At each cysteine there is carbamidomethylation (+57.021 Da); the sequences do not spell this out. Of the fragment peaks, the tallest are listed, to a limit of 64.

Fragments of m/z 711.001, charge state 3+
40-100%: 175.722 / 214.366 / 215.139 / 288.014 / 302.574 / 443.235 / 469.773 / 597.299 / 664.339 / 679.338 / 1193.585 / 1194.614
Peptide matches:
- ELGSCEVYPQTLSHSPNGR	0.60
Precursor neutral mass: 2129.981 Da
Annotated peaks: y_11²⁺ at 597.299 | y_11 at 1193.585 | a_2 at 215.139 | y_4 at 443.235 | int(PQTLSH) at 664.339

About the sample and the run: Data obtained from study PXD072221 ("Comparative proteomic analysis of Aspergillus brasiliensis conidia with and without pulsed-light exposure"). The sample was taken from Aspergillus brasiliensis CBS 101740. Conditions of this sample: strain: CBS 101740; material: conidia; treatment: untreated control; dose: 0 J/cm2. Proteolytic enzyme: trypsin. The instrument in this experiment was Q Exactive HF.